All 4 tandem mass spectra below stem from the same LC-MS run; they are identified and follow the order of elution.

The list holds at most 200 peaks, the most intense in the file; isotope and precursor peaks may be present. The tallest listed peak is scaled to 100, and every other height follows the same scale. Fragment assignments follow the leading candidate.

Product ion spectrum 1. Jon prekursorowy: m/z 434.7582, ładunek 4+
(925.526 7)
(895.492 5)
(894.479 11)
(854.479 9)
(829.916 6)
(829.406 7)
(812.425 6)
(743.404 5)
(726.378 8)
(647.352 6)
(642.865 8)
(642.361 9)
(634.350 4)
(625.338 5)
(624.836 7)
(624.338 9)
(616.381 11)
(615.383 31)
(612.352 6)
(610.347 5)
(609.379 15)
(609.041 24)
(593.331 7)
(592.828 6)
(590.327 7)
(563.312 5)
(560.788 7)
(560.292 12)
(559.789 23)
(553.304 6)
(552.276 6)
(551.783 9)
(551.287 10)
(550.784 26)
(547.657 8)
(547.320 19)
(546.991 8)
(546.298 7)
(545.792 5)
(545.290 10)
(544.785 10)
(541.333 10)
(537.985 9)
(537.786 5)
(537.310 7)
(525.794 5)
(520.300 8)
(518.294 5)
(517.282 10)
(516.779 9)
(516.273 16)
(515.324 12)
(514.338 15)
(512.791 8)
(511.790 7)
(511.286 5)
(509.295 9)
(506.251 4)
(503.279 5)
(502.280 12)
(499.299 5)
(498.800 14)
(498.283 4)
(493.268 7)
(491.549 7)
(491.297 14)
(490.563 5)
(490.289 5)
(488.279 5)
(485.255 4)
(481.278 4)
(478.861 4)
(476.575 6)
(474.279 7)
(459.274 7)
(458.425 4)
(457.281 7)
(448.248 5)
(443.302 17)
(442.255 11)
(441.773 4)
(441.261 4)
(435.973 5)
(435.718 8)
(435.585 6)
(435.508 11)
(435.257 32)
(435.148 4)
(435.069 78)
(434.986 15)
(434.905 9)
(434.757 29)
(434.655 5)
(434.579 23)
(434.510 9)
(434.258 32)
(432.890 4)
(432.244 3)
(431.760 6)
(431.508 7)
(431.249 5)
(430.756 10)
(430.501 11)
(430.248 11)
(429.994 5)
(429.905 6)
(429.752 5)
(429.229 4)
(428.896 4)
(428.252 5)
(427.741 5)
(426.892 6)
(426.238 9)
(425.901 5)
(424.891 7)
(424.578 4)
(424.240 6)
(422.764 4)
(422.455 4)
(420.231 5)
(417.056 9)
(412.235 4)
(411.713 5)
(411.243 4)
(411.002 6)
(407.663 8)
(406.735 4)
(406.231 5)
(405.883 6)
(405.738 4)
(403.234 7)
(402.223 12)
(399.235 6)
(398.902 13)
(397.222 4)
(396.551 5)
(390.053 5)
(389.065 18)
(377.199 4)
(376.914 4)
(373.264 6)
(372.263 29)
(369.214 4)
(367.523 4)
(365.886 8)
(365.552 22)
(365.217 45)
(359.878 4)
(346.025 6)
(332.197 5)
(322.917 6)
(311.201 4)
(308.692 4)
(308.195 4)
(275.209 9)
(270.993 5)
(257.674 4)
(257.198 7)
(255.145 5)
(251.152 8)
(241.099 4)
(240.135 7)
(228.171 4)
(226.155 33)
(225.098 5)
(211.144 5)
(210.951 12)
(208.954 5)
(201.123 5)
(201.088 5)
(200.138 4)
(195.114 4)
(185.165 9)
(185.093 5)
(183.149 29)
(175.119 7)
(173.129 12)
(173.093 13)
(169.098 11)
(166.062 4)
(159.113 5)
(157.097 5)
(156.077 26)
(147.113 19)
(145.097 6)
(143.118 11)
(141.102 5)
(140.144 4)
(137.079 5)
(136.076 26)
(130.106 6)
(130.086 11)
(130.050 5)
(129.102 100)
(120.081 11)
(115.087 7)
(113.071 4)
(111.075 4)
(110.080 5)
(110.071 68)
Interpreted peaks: 147.113 y1; 275.209 y2; 372.263 y3; 443.302 y4; 514.338 y5; 257.674 y5^2; 615.383 y6; 308.195 y6^2; 441.773 y9^2; 509.295 y14^3; 546.991 y15^3; 211.144 b2; 726.378 b6; 854.479 b7; 427.741 b7^2; 511.790 b9^2; 647.352 b12^2; 129.102 y1-H2O; 130.086 y1-NH3; 257.198 y2-H2O; 183.149 a2; 430.248 parent-H2O^4; 430.501 parent-NH3^4; 434.757 parent^4; 130.106 y1-H2O+i; 373.264 y3+i; 430.756 parent-NH3^4+i; 616.381 y6+i
Candidate sequences:
1. PITREEKPAVTAAPKK [firm, 99%]
Share of listed intensity explained: 21%
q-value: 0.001

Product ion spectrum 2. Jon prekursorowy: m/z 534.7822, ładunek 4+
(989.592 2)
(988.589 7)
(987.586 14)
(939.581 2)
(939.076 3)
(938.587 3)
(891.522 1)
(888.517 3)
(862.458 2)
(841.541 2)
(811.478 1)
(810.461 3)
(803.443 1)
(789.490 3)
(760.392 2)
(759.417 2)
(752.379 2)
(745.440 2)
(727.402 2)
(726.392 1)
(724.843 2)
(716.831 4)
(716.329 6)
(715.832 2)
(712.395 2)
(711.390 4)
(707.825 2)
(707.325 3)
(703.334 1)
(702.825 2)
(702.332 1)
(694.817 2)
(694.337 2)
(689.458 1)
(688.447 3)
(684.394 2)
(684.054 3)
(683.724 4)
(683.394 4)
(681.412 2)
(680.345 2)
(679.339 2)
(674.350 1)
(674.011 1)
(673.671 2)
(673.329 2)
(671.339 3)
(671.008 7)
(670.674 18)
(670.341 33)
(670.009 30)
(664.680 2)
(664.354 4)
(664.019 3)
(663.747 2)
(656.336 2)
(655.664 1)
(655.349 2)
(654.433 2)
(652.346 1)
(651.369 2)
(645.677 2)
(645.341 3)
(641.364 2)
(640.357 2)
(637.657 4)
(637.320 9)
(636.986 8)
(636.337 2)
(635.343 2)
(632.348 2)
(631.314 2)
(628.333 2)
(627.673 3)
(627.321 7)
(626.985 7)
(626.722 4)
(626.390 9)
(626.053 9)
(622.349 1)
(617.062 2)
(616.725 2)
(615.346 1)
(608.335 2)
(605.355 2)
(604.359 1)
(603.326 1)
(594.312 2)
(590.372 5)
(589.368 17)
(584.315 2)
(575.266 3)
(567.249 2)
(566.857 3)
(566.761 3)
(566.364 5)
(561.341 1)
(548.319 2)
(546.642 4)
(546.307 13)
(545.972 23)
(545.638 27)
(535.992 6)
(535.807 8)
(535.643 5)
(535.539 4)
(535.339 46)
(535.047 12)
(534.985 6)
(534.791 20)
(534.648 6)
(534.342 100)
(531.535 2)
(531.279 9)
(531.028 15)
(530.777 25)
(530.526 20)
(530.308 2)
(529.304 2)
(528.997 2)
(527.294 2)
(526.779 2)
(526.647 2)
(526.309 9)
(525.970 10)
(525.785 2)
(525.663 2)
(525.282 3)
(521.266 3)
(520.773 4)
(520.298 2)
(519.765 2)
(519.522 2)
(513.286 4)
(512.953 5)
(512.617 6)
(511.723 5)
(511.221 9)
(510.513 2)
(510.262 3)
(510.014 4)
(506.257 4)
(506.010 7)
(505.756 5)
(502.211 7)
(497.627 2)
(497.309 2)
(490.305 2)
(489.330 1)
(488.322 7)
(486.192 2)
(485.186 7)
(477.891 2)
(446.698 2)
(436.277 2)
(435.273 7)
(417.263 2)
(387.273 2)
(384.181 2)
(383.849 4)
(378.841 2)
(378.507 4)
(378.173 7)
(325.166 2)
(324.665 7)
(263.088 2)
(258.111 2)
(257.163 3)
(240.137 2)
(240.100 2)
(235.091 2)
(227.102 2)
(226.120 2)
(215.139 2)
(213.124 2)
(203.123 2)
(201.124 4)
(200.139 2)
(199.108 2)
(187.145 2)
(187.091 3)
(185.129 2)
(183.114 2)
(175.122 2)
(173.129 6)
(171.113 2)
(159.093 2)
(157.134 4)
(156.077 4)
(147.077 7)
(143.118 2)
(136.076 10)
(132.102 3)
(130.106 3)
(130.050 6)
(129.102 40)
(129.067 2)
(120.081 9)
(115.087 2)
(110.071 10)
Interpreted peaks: 387.273 y3; 488.322 y4; 589.368 y5; 789.490 y7; 987.586 y9; 711.390 y12^2; 545.638 y14^3; 670.009 y17^3; 502.211 b4; 575.266 b9^2; 383.849 b9^3; 724.843 b12^2; 257.163 y2-NH3; 240.137 b2-H2O; 485.186 b4-NH3; 566.761 b9-NH3^2; 715.832 b12-H2O^2; 716.329 b12-NH3^2; 530.526 parent-NH3^4; 136.076 imm. Y; 384.181 b9^3+i; 486.192 b4-NH3+i; 489.330 y4+i; 530.777 parent-NH3^4+i; 531.028 parent-NH3^4+2i; 531.279 parent-NH3^4+3i; 545.972 y14^3+i; 546.307 y14^3+2i; 546.642 y14^3+3i; 590.372 y5+i; 670.341 y17^3+i; 670.674 y17^3+2i; 671.008 y17^3+3i; 716.831 b12-NH3^2+i; 988.589 y9+i; 989.592 y9+2i
Candidate sequences:
1. KEEDGRYRDPTTVTTLRV [firm, 99%]
Share of listed intensity explained: 33%
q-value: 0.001

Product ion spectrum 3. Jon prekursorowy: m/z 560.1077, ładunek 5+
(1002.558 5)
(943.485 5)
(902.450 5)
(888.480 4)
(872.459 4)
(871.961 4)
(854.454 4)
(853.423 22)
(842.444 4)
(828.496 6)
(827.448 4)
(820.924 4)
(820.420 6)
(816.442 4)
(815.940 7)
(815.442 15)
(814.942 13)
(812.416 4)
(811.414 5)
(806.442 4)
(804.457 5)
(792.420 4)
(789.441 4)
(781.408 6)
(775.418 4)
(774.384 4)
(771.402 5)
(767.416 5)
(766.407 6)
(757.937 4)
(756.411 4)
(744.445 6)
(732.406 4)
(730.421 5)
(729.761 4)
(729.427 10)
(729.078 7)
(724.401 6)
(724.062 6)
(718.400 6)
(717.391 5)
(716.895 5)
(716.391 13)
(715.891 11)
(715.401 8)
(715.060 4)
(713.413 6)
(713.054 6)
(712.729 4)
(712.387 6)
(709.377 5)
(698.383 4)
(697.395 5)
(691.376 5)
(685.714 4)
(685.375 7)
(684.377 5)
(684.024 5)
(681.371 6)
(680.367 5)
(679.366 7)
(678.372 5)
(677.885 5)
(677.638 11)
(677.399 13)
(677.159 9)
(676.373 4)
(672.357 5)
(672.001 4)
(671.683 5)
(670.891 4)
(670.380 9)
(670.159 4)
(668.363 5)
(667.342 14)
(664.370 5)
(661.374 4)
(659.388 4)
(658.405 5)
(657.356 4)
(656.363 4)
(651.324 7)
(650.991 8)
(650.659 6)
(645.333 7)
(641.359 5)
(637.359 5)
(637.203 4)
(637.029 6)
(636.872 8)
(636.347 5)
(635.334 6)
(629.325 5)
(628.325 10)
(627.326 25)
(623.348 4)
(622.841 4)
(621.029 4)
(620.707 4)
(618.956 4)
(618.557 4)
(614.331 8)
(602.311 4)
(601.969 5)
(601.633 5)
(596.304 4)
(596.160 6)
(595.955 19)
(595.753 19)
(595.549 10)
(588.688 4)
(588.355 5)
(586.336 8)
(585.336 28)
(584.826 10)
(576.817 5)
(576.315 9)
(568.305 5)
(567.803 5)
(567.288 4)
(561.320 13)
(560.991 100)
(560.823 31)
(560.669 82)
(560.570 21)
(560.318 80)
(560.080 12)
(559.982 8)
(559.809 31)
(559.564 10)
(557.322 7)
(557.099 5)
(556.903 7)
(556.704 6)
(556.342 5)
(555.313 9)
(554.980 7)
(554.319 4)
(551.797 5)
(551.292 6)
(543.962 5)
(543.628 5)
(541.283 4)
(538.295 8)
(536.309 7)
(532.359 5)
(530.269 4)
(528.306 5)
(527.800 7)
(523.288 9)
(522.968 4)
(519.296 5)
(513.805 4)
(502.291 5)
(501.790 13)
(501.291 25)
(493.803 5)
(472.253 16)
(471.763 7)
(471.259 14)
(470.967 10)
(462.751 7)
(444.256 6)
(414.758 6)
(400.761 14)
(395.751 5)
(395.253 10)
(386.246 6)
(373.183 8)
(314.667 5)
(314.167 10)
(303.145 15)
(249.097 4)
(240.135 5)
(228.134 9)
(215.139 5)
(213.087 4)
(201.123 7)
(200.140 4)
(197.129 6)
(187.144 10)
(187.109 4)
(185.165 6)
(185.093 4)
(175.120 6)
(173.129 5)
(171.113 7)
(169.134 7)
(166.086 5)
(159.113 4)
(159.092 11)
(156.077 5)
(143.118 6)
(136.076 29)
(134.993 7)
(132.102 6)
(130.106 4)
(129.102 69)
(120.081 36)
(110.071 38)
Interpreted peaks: 166.086 y1; 303.145 y2; 530.269 y4; 627.326 y5; 314.167 y5^2; 622.841 y10^2; 715.891 y11^2; 766.407 y12^2; 814.942 y13^2; 543.628 y13^3; 871.961 y14^2; 657.356 y16^3; 373.183 b3; 472.253 b4; 585.336 b5; 471.259 b8^2; 527.800 b9^2; 584.826 b10^2; 724.062 b18^3; 756.411 b19^3; 789.441 b20^3; 709.377 y6-NH3; 943.485 y8-NH3; 614.331 y10-NH3^2; 568.305 b5-NH3; 462.751 b8-NH3^2; 519.296 b9-NH3^2; 576.315 b10-NH3^2; 444.256 a4; 556.704 parent-NH3^5; 110.071 imm. H; 120.081 imm. F; 159.092 imm. W; 314.667 y5^2+i; 471.763 b8^2+i; 528.306 b9^2+i; 543.962 y13^3+i; 556.903 parent-NH3^5+i; 557.099 parent-NH3^5+2i; 576.817 b10-NH3^2+i; 586.336 b5+i; 623.348 y10^2+i; 628.325 y5+i; 629.325 y5+2i; 716.391 y11^2+i; 716.895 y11^2+2i; 717.391 y11^2+3i; 724.401 b18^3+i; 815.442 y13^2+i; 815.940 y13^2+2i; 816.442 y13^2+3i; 872.459 y14^2+i
Candidate sequences:
1. RSEVIKNNLNPTWKRFSVPVQHF [good, 90%]
Share of listed intensity explained: 26%
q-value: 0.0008

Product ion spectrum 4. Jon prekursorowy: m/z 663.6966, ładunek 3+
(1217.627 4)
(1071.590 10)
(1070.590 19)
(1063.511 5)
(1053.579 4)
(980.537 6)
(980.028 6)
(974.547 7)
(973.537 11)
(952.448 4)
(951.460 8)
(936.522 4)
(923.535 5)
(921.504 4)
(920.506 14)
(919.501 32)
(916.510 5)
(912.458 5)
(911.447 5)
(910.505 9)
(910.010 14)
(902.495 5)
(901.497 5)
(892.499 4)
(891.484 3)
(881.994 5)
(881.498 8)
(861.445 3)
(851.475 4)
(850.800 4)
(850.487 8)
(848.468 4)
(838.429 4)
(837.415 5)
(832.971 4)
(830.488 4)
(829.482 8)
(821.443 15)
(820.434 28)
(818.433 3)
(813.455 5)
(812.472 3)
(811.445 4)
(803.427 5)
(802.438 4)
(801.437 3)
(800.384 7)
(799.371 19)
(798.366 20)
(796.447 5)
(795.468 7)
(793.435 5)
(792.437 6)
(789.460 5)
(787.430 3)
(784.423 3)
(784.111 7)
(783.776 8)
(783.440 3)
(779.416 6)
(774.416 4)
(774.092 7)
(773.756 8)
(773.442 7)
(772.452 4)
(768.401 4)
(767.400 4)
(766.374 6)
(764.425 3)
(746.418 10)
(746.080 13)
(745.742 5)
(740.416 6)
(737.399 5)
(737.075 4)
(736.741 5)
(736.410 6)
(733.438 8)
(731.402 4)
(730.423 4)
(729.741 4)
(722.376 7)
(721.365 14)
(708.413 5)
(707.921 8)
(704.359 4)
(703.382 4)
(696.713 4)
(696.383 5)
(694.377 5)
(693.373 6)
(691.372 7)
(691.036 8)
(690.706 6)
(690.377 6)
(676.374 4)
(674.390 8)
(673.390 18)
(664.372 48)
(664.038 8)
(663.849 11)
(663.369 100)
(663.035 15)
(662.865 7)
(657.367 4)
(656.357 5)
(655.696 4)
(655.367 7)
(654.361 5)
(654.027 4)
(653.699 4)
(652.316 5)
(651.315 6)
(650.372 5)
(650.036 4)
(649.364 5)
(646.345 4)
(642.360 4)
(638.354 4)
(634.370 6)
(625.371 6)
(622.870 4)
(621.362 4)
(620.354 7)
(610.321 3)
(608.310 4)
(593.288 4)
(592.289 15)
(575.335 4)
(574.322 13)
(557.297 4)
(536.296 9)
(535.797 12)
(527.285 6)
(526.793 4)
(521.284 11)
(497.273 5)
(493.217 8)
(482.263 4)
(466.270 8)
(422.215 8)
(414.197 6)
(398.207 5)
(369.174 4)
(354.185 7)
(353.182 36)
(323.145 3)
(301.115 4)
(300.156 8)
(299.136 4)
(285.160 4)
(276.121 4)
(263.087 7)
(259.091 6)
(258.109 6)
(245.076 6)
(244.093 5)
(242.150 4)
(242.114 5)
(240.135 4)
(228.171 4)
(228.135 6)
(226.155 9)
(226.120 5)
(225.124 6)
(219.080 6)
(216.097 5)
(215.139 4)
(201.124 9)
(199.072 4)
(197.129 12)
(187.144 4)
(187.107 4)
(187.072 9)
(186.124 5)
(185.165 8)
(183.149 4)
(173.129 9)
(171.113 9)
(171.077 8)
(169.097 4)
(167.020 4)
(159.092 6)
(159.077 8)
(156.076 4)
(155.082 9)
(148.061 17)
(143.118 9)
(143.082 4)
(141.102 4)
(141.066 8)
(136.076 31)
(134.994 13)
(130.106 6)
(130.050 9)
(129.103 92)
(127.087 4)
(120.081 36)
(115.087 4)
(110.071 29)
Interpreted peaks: 148.061 y1; 276.121 y2; 574.322 y5; 673.390 y6; 772.452 y7; 829.482 y8; 916.510 y9; 973.537 y10; 1070.590 y11; 535.797 y11^2; 187.072 b2; 300.156 b3; 721.365 b7; 820.434 b8; 919.501 b9; 1217.627 b13; 130.050 y1-H2O; 258.109 y2-H2O; 259.091 y2-NH3; 557.297 y5-NH3; 656.357 y6-NH3; 526.793 y11-H2O^2; 527.285 y11-NH3^2; 787.430 y16-NH3^2; 901.497 b9-H2O; 792.437 b17-NH3^2; 159.077 a2; 693.373 a7; 242.114 internal PGS; 299.136 internal PGSG; 323.145 internal NAH; 398.207 internal PGSGV; 422.215 internal VNAH; 497.273 internal PGSGVV; 110.071 imm. H; 536.296 y11^2+i; 657.367 y6-NH3+i; 674.390 y6+i; 694.377 a7+i; 821.443 b8+i; 830.488 y8+i; 902.495 b9-H2O+i; 920.506 b9+i; 921.504 b9+2i; 974.547 y10+i; 1071.590 y11+i
Candidate sequences:
1. ADLVNAHVVPGSGVVKGLQE [firm, 99%]
Share of listed intensity explained: 25%
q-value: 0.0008

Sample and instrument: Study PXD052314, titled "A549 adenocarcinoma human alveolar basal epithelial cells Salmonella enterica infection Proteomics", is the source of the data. Species in the dataset: Escherichia coli and Homo sapiens. Sample conditions: strain: A549; material: cells. Peptides analyzed as is, no protease digest. Peptides were fragmented with HCD and the spectra were recorded on Orbitrap Exploris 480.